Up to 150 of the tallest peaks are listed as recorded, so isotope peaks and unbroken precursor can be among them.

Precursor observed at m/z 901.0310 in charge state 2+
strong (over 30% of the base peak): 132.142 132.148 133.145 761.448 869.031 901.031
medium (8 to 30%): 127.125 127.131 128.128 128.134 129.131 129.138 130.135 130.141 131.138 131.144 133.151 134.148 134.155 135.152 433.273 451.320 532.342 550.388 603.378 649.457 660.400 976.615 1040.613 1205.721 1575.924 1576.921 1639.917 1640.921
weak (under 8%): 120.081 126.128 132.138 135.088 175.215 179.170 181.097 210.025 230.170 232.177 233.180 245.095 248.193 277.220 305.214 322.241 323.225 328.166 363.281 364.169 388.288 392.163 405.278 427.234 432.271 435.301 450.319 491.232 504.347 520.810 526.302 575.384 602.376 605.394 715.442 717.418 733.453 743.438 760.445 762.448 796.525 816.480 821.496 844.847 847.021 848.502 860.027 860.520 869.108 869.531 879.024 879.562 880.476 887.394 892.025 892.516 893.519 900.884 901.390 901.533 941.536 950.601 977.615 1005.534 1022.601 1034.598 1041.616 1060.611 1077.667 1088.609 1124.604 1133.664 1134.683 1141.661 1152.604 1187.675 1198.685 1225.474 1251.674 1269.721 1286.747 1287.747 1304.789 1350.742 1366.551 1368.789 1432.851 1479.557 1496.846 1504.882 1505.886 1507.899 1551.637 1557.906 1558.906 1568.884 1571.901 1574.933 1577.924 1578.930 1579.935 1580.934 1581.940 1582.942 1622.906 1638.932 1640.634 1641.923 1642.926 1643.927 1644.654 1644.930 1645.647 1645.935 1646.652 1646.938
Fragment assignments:
451.320 → y1
550.388 → y2
649.457 → y3
796.525 → y4
1040.613 → y6
520.810 → y6^2
1141.661 → y7
1198.685 → y8
1269.721 → y9
1368.789 → y10
433.273 → b1
532.342 → b2
603.378 → b3
660.400 → b4
761.448 → b5
1005.534 → b7
1152.604 → b8
1251.674 → b9
1350.742 → b10
879.562 → y5-64
976.615 → y6-64
1077.667 → y7-64
1134.683 → y8-64
1205.721 → y9-64
1304.789 → y10-64
743.438 → b5-18
941.536 → b7-64
1088.609 → b8-64
1187.675 → b9-64
1286.747 → b10-64
405.278 → a1
504.347 → a2
575.384 → a3
733.453 → a5
1124.604 → a8
869.031 → parent-64^2
892.025 → parent-18^2
901.031 → parent^2
245.095 → int PM(ox)
392.163 → int PM(ox)F
491.232 → int PM(ox)FV
120.081 → immonium F
305.214 → tag ion
126.128 → tag reporter
127.125 → tag reporter
127.131 → tag reporter
128.128 → tag reporter
128.134 → tag reporter
129.131 → tag reporter
129.138 → tag reporter
130.135 → tag reporter
130.141 → tag reporter
131.138 → tag reporter
131.144 → tag reporter
132.138 → tag reporter
132.142 → tag reporter
132.148 → tag reporter
133.145 → tag reporter
133.151 → tag reporter
134.148 → tag reporter
134.155 → tag reporter
135.152 → tag reporter
762.448 → b5 13C
869.531 → parent-64^2 13C
901.533 → parent^2 13C
977.615 → y6-64 13C
1041.616 → y6 13C
1287.747 → b10-64 13C
Match: (tmtpro)-QVAGTPM(ox)FVVK(tmtpro)
Conf.: leaning
Close rivals: (tmtpro)-QVAGTP(ox)MFVVK(tmtpro), doubtful
The fragments leave the site open.
Protein: Elongation factor 2 (Eef2, P58252)
Location: 775-785
Precursor neutral mass: 1800.047 Da

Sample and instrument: Species of origin: Mus musculus. Sample conditions: extract: streptavidin-enriched biotinylated proteins; fraction: fraction 11. The protease used was trypsin. The fragmentation method was HCD.